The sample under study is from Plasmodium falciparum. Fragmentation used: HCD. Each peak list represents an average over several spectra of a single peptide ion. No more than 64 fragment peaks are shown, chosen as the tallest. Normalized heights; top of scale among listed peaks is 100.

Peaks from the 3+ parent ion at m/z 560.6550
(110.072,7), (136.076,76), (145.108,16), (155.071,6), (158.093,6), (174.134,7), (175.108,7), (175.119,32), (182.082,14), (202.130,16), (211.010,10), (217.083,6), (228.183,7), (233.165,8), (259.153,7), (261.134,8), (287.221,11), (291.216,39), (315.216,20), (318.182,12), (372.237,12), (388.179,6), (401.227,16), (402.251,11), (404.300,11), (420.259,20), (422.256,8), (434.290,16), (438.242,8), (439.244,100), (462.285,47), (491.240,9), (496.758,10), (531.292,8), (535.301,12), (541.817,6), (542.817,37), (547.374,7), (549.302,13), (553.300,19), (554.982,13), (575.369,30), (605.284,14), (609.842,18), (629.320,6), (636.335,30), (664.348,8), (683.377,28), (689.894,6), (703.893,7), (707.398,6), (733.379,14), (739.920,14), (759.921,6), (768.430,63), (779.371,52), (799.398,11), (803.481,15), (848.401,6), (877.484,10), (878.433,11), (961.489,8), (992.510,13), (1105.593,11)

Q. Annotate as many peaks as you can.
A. 145.108 tag ion | 158.093 y1-NH3 | 174.134 a1 | 175.119 y1 | 202.130 b1 | 287.221 a2 | 315.216 b2 | 434.290 a3 | 439.244 y6^2 | 462.285 b3 | 491.240 y4 | 496.758 y7^2 | 547.374 a4 | 553.300 y8^2 | 554.982 prec-NH3^3 | 575.369 b4 | 605.284 y5 | 609.842 y9^2 | 683.377 y10^2 | 703.893 b10^2 | 739.920 y11^2 | 803.481 b6 | 877.484 y6 | 992.510 y7 | 1105.593 y8

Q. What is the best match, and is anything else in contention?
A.
1) [+144.1021]-GLFIIDK[+144.1021]NGC[+57.0215]VR - 0.99

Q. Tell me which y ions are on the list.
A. y1, y4, y5, y6, y7, y8, y9, y10 and y11.

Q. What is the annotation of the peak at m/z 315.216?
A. It is b2 at m/z 315.216: the first 2 residues (GL), charge 1+.